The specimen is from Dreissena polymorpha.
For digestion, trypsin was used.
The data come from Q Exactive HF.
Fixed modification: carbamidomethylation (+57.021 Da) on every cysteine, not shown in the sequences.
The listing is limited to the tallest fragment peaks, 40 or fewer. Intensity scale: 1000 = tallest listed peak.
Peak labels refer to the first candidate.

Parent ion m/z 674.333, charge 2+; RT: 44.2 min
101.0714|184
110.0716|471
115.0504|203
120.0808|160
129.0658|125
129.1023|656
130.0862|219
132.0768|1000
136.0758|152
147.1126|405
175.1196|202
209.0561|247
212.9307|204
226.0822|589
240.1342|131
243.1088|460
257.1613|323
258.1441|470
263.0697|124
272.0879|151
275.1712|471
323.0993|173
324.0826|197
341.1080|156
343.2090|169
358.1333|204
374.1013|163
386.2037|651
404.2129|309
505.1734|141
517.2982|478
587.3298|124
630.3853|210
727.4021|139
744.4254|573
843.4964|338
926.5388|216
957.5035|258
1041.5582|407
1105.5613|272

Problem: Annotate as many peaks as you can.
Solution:
* 147.1126 = y1+ +K
* 275.1712 = y2+ +Q
* 404.2129 = y3+ +E
* 517.2982 = y4+ +L
* 630.3853 = y5+ +L
* 744.4254 = y6+ +N
* 843.4964 = y7+ +V
* 1105.5613 = y9+ +DM[+15.9949]
* 243.1088 = b2+ +NQ
* 358.1333 = b3+ +D
* 505.1734 = b4+ +M[+15.9949]
* 129.1023 = y1-H2O+
* 130.0862 = y1-NH3+
* 257.1613 = y2-H2O+
* 258.1441 = y2-NH3+
* 386.2037 = y3-H2O+
* 727.4021 = y6-NH3+
* 1041.5582 = y9-CH4SO+
* 226.0822 = b2-NH3+
* 341.1080 = b3-NH3+
* 263.0697 = int. DM[+15.9949]
* 101.0714 = Imm-Q

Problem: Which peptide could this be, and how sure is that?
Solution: NQDM[+15.9949]VNLLEQK (99%)

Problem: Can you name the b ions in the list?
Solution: b2, b3 and b4.

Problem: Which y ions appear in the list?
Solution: y1, y2, y3, y4, y5, y6, y7 and y9.

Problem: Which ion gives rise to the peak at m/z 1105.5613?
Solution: The peak at m/z 1105.5613 is the ion y9+, which here means the last 9 residues (DMVNLLEQK), charge 1+.

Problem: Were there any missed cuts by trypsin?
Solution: None were missed.